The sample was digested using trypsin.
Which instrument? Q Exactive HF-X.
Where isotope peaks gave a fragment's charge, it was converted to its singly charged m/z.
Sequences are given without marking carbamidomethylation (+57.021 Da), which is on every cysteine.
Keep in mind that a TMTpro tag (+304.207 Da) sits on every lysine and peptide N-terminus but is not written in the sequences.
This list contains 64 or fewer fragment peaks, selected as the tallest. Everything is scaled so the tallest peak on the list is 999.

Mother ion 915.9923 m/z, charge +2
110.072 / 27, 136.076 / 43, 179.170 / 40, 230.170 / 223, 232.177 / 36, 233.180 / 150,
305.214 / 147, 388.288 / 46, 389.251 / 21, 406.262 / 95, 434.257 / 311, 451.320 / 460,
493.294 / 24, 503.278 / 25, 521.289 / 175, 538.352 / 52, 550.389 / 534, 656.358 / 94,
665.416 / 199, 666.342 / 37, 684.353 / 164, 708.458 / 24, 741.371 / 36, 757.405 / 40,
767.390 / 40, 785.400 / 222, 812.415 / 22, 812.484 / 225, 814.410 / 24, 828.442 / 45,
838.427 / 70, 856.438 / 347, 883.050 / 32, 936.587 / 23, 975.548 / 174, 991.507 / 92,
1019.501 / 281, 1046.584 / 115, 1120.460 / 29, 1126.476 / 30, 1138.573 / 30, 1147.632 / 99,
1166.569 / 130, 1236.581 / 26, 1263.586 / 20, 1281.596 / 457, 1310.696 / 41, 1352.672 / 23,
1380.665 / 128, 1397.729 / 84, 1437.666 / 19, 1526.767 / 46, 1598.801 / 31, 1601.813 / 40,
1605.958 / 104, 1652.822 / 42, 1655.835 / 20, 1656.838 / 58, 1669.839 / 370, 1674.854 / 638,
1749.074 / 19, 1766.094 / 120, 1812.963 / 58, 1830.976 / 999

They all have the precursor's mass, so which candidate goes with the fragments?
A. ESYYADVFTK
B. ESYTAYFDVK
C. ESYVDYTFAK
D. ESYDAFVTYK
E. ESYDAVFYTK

The answer is B, ESYTAYFDVK. How many b and y ions does each candidate match? 8 for A, 18 for B, 8 for C, 8 for D and 8 for E.

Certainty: 0.99
Peak identities: y1 (451.32), y2 (550.39), y3 (665.42), y4 (812.48), y5 (975.55), y6 (1046.58), y7 (1147.63), y8 (1310.70), y9 (1397.73), b1 (434.26), b2 (521.29), b3 (684.35), b4 (785.40), b5 (856.44), b6 (1019.50), b7 (1166.57), b8 (1281.60), b9 (1380.67), b2-18 (503.28), b3-18 (666.34), b4-18 (767.39), b5-18 (838.43), b8-18 (1263.59), a1 (406.26), a2 (493.29), a3 (656.36), a4 (757.41), a5 (828.44), a6 (991.51), a7 (1138.57), a9 (1352.67), precursor (1830.98), immonium Y (136.08), intact tag (305.21)